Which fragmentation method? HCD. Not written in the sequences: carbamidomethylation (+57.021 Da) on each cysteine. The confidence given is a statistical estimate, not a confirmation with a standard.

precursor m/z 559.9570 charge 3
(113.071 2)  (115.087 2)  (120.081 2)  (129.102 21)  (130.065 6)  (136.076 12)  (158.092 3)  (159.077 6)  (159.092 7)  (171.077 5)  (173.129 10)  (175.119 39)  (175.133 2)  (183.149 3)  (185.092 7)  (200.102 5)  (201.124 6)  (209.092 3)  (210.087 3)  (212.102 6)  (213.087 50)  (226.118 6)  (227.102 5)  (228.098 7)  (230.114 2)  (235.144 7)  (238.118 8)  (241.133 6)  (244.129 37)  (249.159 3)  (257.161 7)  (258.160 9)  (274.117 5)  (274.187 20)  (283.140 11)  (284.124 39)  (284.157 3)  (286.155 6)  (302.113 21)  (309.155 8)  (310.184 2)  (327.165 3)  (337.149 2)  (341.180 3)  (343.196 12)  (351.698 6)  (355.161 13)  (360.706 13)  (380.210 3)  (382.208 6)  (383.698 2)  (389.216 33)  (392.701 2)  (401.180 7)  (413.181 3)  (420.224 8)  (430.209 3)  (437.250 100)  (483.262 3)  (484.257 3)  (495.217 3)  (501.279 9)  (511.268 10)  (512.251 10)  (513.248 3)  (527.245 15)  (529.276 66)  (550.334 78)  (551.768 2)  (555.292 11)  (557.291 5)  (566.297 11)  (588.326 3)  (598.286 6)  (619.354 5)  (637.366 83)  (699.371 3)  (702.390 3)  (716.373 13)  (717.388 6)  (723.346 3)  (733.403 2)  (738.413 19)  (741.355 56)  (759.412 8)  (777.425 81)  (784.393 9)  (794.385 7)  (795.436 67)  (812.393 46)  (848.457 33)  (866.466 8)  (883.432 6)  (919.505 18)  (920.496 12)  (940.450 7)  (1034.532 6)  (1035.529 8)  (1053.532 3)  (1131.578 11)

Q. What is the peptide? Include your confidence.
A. KDWVPDAAGTSLYVR
Probability: 99%
Other candidates: none

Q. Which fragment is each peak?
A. 136.076 [imm(Y)]; 158.092 [y1-NH3]; 159.077 [int(GT)]; 159.092 [imm(W)]; 173.129 [int(SL-CO)]; 175.119 [y1]; 185.092 [int(PD-CO)]; 200.102 [int(AAG)]; 201.124 [int(SL)]; 212.102 [int(AGT-H2O)]; 213.087 [int(PD)]; 226.118 [b2-H2O]; 227.102 [b2-NH3]; 230.114 [int(AGT)]; 244.129 [b2]; 257.161 [y2-NH3]; 258.160 [int(WV-CO)]; 274.117 [int(DW-CO)]; 274.187 [y2]; 284.124 [int(PDA)]; 286.155 [int(WV)]; 302.113 [int(DW)]; 310.184 [y5-H2O(2+)]; 355.161 [int(PDAA)]; 360.706 [y6-H2O(2+)]; 389.216 [y7-H2O(2+)]; 401.180 [int(DWV)]; 413.181 [b3-NH3]; 420.224 [y3-NH3]; 430.209 [b3]; 437.250 [y3]; 501.279 [a4]; 511.268 [b4-H2O]; 512.251 [b4-NH3]; 529.276 [b4]; 550.334 [y4]; 566.297 [y11-H2O(2+)]; 619.354 [y5-H2O]; 637.366 [y5]; 723.346 [b6-H2O]; 738.413 [y6]; 741.355 [b6]; 777.425 [y7-H2O]; 784.393 [a7]; 794.385 [b7-H2O]; 795.436 [y7]; 812.393 [b7]; 848.457 [y8-H2O]; 866.466 [y8]; 883.432 [b8]; 919.505 [y9-H2O]; 940.450 [b9]; 1034.532 [y10-H2O]; 1035.529 [y10-H2O+i]; 1131.578 [y11-H2O]

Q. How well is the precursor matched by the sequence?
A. Computed m/z 559.9580, giving -1.8 ppm error.

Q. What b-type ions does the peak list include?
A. b2, b3, b4, b6, b7, b8 and b9.

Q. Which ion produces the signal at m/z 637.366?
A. What appears at m/z 637.366 is y5, namely the last 5 residues (SLYVR), charge 1+.

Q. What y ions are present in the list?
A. y1, y2, y3, y4, y5, y6, y7 and y8.